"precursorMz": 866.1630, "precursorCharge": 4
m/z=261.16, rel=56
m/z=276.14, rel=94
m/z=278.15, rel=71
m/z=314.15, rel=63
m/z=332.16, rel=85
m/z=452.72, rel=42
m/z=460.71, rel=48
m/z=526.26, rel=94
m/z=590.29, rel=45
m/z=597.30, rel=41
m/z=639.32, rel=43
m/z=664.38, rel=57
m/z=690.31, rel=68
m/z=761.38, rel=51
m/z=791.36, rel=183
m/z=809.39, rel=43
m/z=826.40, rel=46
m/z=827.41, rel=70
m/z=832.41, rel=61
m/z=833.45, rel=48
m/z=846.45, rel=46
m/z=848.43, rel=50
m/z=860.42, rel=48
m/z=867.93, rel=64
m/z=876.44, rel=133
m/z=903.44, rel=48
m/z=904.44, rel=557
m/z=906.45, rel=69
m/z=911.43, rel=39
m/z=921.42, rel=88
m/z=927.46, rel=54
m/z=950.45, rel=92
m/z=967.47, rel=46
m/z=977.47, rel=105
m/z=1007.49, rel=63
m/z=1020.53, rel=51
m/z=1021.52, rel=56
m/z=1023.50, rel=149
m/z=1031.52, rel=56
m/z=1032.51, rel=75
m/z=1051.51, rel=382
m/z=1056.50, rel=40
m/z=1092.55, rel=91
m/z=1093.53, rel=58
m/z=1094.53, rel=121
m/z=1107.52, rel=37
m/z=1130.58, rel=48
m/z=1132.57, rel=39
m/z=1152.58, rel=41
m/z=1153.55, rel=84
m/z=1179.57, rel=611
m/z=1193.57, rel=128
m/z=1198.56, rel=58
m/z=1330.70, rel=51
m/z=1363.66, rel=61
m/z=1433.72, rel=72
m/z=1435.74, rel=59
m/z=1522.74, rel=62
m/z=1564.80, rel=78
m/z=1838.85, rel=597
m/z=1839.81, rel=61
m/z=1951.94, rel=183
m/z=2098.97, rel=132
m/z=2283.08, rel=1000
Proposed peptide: FRC[Carbamidomethyl]PETLFQPSFIGMESAGIHETTYNGIMK (possible); FRC[Carbamidomethyl]PETLFQPSFIGMESAGIHETAYNSIMK (unlikely)
Neutral mass: 3460.623 Da
Ions assigned, assuming the first:
m/z=261.16, rel=56, annotation=internal LF
m/z=276.14, rel=94, annotation=internal FQ
m/z=278.15, rel=71, annotation=y2
m/z=314.15, rel=63, annotation=internal PSF-18
m/z=332.16, rel=85, annotation=internal PSF
m/z=452.72, rel=42, annotation=b7^2
m/z=460.71, rel=48, annotation=n/a
m/z=526.26, rel=94, annotation=b8^2
m/z=590.29, rel=45, annotation=b9^2
m/z=597.30, rel=41, annotation=y10^2
m/z=639.32, rel=43, annotation=n/a
m/z=664.38, rel=57, annotation=n/a
m/z=690.31, rel=68, annotation=b5
m/z=761.38, rel=51, annotation=y14^2
m/z=791.36, rel=183, annotation=b6
m/z=809.39, rel=43, annotation=y7-17
m/z=826.40, rel=46, annotation=y7
m/z=827.41, rel=70, annotation=n/a
m/z=832.41, rel=61, annotation=b14-17^2
m/z=833.45, rel=48, annotation=n/a
m/z=846.45, rel=46, annotation=n/a
m/z=848.43, rel=50, annotation=n/a
m/z=860.42, rel=48, annotation=n/a
m/z=867.93, rel=64, annotation=n/a
m/z=876.44, rel=133, annotation=a7
m/z=903.44, rel=48, annotation=n/a
m/z=904.44, rel=557, annotation=b7
m/z=906.45, rel=69, annotation=b15^2
m/z=911.43, rel=39, annotation=y17-17^2
m/z=921.42, rel=88, annotation=n/a
m/z=927.46, rel=54, annotation=y8
m/z=950.45, rel=92, annotation=n/a
m/z=967.47, rel=46, annotation=y18-18^2
m/z=977.47, rel=105, annotation=n/a
m/z=1007.49, rel=63, annotation=n/a
m/z=1020.53, rel=51, annotation=n/a
m/z=1021.52, rel=56, annotation=n/a
m/z=1023.50, rel=149, annotation=n/a
m/z=1031.52, rel=56, annotation=n/a
m/z=1032.51, rel=75, annotation=n/a
m/z=1051.51, rel=382, annotation=b8
m/z=1056.50, rel=40, annotation=y9
m/z=1092.55, rel=91, annotation=n/a
m/z=1093.53, rel=58, annotation=y20^2
m/z=1094.53, rel=121, annotation=n/a
m/z=1107.52, rel=37, annotation=n/a
m/z=1130.58, rel=48, annotation=n/a
m/z=1132.57, rel=39, annotation=n/a
m/z=1152.58, rel=41, annotation=n/a
m/z=1153.55, rel=84, annotation=n/a
m/z=1179.57, rel=611, annotation=b9
m/z=1193.57, rel=128, annotation=y10
m/z=1198.56, rel=58, annotation=n/a
m/z=1330.70, rel=51, annotation=n/a
m/z=1363.66, rel=61, annotation=b11
m/z=1433.72, rel=72, annotation=n/a
m/z=1435.74, rel=59, annotation=n/a
m/z=1522.74, rel=62, annotation=n/a
m/z=1564.80, rel=78, annotation=n/a
m/z=1838.85, rel=597, annotation=y17
m/z=1839.81, rel=61, annotation=n/a
m/z=1951.94, rel=183, annotation=y18
m/z=2098.97, rel=132, annotation=b18
m/z=2283.08, rel=1000, annotation=y21

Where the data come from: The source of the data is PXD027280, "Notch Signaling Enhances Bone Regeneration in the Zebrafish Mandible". Sample: Danio rerio. Experimental condition: material: regenerating mandible tissue. The proteins were cleaved with trypsin. The mass spectrometer was Q Exactive HF. Peaks come from MaxQuant's processed lists, in which most multiply charged fragments are given as 1+.